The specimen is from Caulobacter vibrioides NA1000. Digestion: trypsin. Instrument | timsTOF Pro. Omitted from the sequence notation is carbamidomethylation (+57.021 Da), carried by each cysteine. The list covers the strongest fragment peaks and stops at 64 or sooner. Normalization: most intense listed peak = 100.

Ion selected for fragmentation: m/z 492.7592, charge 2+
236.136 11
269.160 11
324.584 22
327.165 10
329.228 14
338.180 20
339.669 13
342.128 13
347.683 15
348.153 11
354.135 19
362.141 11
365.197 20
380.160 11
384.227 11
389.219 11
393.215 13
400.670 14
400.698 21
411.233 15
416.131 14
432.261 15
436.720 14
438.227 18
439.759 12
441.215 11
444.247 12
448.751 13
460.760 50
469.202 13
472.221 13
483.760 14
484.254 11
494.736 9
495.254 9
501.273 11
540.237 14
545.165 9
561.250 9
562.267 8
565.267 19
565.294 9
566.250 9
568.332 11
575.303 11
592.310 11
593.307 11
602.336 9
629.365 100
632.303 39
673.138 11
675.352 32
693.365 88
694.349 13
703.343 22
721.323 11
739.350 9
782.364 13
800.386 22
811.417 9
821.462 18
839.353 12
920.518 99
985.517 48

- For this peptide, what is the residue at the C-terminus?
  Lysine, symbol K.

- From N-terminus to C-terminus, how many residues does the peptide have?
  Residues: 8.

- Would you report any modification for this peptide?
  Yes, specifically oxidation on M6.

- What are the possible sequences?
  YKKGDM[+15.9949]VK (90%)

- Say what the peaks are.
  y3 393.215 | y5 565.267 | y6 693.365 | y7 821.462 | y7++ 411.233 | b5 592.310 | b6 739.350 | y4-CH4SO 444.247 | y6-CH4SO 629.365 | y6-H2O 675.352 | y6-H2O++ 338.180 | b6-H2O 721.323 | p-H2O++ 483.760 | p-NH3++ 484.254 | internal DM[+15.9949]V 362.141

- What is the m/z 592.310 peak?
  Ion: b5. m/z: 592.310. Corresponds to the first 5 residues (YKKGD), charge 1+.

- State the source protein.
  30S ribosomal protein S1 (CCNA_03702, A0A0H3CCW5), residues 419 to 426.

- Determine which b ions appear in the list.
  b5 and b6.